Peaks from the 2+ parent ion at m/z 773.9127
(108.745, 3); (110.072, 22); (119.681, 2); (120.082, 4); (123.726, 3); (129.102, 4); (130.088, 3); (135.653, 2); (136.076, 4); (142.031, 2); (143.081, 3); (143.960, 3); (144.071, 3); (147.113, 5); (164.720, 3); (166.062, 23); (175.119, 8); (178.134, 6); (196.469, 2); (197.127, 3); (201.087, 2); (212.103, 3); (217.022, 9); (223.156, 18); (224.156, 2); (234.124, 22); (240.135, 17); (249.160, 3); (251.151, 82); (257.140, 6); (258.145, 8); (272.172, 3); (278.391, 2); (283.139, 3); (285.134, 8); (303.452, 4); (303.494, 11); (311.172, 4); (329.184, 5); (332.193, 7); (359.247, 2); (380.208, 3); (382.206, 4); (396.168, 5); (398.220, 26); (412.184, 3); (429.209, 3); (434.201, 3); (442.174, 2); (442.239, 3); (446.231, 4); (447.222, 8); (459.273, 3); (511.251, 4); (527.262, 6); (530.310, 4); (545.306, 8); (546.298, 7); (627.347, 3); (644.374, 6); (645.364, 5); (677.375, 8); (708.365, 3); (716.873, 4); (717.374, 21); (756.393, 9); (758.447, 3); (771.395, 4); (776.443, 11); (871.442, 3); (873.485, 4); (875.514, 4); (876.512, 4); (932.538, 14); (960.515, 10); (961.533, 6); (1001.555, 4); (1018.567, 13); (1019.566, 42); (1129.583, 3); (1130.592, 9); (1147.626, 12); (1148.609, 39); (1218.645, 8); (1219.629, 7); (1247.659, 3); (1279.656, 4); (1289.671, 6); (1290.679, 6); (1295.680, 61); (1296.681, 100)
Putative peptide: GTVAAEGGFLVVNGQK, almost certain
Monoisotopic mass: 1545.8151 Da
Explained intensity: 18%
Bonds covered: 10 of 15
Measured neutral mass: 1545.811 Da
Order not shown by the fragments: G1-V3, G8-L10, G14-Q15
Explained peaks:
imm(F) 120.082
y1-18 129.102
y1-17 130.088
y1 147.113
b3-18 240.135
b3 258.145
b4-18 311.172
b4 329.184
y3 332.193
b5-18 382.206
y4-17 429.209
y4 446.231
b6-18 511.251
y5 545.306
y6-17 627.347
y6 644.374
y9 961.533
y10-17 1001.555
y10 1018.567
y11-18 1129.583
y11-17 1130.592
y11 1147.626
y12 1218.645
y13 1289.671
y13 13C 1290.679
Likely also present: LHFESGVVFANGIR, 2+, precursor 773.41. Ions: y1 175.119, b2 251.151, b3 398.220, b4 527.262, y6 677.375, y7 776.443, y8 875.514, y9 932.538, y10 1019.566, y11 1148.609, y12 1295.680

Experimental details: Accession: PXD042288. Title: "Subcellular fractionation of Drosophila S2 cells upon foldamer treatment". In terms of species, the sample is from Drosophila melanogaster. Recorded for this sample: material: cultured cells; medium: Schneider's Drosophila medium; time: 48 h. Protease for the digest: trypsin. The fragmentation method was HCD, and the measurements were made on Q Exactive HF.